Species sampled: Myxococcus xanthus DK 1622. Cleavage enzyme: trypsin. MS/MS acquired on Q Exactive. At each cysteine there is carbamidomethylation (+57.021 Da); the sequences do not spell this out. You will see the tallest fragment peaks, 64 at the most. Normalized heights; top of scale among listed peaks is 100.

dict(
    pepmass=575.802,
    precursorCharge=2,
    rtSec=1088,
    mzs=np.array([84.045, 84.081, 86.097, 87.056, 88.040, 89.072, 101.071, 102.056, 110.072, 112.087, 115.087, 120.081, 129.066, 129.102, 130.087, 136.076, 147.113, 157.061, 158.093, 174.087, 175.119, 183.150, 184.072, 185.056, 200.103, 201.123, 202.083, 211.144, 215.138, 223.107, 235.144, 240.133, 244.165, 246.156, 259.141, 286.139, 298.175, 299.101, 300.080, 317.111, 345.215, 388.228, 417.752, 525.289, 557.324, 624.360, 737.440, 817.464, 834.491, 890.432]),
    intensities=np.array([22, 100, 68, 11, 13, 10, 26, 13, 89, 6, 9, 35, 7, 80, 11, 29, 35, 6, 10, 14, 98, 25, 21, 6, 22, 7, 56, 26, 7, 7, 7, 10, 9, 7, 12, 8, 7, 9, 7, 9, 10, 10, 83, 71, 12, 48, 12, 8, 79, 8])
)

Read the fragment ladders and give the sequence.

Given a precursor m/z of 575.802 and a charge of 2+, the neutral mass equals 1149.589 Da.

The y ladder begins at 19.018 (water plus a proton) and is read from the C-terminus:
y1 175.119: +156.101 = R
y3 388.228: +213.109 = a gap that may be G + R, or N + V (this step gives no order)
y4 525.289: +137.061 = H
y5 624.360: +99.071 = V
y6 737.440: +113.080 = L/I
y7 834.491: +97.051 = P
MH+ - last y ion: 316.11 = a gap that this step does not resolve

b series, read from the N-terminus, beginning at a proton (1.007):
b2 202.083: +201.076 = a gap that may be N + S (this step gives no order)
b3 317.111: +115.028 = D

From these steps alone: (201.076 Da)DPLVH(213.109 Da)R. Leu and Ile weigh the same, so both are written L.

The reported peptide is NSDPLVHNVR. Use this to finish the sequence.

The gap of 201.076 is NS, calculated 201.075.
The gap of 213.109 is NV, calculated 213.111.
The whole peptide comes to 1149.589 Da, against 1149.589 measured.

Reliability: 99%
Assigned peaks:
y1 175.119
immonium H 110.072
y7++ 417.752
y7 834.491
y4 525.289
immonium L/I 86.097
b2 202.083
y5 624.360
int PL 211.144
int PL-CO 183.150
b2-H2O 184.072
a2 174.087
immonium D 88.040
y6 737.440
a1 87.056
y1-NH3 158.093
y3 388.228
b3-H2O 299.101
b3 317.111
y7-NH3 817.464
b3-NH3 300.080
immonium R-NH3 112.087
b2-NH3 185.056